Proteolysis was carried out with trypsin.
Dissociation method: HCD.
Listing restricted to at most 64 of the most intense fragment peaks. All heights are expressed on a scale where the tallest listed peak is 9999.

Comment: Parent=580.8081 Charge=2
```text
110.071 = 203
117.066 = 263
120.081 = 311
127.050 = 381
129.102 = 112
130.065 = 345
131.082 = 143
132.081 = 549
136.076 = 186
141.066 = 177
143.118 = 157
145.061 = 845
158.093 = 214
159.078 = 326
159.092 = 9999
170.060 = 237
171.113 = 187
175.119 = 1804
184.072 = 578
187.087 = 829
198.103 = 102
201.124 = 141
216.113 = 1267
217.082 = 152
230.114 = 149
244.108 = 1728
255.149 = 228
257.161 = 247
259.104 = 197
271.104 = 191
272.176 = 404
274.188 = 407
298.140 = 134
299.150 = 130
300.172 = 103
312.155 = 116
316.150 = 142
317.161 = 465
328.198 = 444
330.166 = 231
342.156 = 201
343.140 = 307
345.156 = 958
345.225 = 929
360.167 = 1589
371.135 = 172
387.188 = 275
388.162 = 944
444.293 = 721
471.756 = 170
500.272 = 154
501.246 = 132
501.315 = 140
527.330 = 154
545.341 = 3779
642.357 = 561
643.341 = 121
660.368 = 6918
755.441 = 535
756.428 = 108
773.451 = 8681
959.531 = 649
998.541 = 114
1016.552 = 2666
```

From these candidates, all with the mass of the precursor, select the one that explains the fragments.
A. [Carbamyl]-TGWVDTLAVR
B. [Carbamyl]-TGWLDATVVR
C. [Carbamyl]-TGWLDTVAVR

Pick C, [Carbamyl]-TGWLDTVAVR. b and y ions matched in the spectrum: 8 for A, 10 for B and 12 for C.

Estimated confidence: fairly high, 85%
Marked peaks: 117.066 = a(1), 143.118 = VA-CO internal, 145.061 = b(1), 158.093 = y(1)-NH3, 159.092 = immonium W, 171.113 = VA internal, 175.119 = y(1), 184.072 = b(2)-H2O, 201.124 = TV internal, 216.113 = GW-CO internal, 217.082 = DT internal, 244.108 = GW internal, 257.161 = y(2)-NH3, 272.176 = WL-CO internal, 274.188 = y(2), 298.140 = DTV-H2O internal, 300.172 = WL internal, 312.155 = LDT-H2O internal, 316.150 = DTV internal, 328.198 = y(3)-NH3, 330.166 = LDT internal, 345.225 = y(3), 360.167 = a(3), 387.188 = DTVA internal, 388.162 = b(3), 444.293 = y(4), 471.756 = y(8)-NH3^2+, 500.272 = y(9)-NH3^2+, 501.246 = b(4), 527.330 = y(5)-H2O, 545.341 = y(5), 642.357 = y(6)-H2O, 643.341 = y(6)-NH3, 660.368 = y(6), 755.441 = y(7)-H2O, 756.428 = y(7)-NH3, 773.451 = y(7), 959.531 = y(8), 998.541 = y(9)-H2O, 1016.552 = y(9)